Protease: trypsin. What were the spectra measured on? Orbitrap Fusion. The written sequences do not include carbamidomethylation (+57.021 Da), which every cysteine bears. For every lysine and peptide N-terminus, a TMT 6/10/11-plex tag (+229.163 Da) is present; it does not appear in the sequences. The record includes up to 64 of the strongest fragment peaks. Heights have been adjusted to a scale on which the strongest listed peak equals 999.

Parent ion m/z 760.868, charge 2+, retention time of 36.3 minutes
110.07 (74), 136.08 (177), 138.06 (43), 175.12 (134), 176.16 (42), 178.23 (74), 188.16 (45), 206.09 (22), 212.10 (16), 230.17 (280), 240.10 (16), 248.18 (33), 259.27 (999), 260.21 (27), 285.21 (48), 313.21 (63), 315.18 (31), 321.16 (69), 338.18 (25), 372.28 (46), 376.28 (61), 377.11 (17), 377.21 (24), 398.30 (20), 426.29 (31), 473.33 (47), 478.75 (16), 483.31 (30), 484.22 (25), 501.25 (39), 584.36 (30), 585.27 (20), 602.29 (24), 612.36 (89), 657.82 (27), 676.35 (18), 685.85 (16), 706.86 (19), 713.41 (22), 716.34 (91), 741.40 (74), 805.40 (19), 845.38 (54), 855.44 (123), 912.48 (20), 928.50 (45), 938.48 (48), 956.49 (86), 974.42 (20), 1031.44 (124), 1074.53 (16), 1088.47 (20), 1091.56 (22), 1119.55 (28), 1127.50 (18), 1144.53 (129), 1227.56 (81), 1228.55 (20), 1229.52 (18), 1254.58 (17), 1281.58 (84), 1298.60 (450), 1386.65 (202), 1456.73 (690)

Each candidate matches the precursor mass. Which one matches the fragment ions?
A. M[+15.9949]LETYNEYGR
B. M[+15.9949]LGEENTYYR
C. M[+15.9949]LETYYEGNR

The answer is B.

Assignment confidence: 99%
What each peak is: 136.08 = imm Y, 175.12 = y1, 230.17 = whole tag, 321.16 = y2-NH3, 338.18 = y2, 377.21 = b1, 426.29 = b2-CH4SO, 483.31 = b3-CH4SO, 484.22 = y3-NH3, 501.25 = y3, 585.27 = y4-NH3, 602.29 = y4, 612.36 = b4-CH4SO, 676.35 = b4, 716.34 = y5, 741.40 = b5-CH4SO, 805.40 = b5, 845.38 = y6, 855.44 = b6-CH4SO, 956.49 = b7-CH4SO, 974.42 = y7, 1031.44 = y8, 1119.55 = b8-CH4SO, 1127.50 = y9-NH3, 1144.53 = y9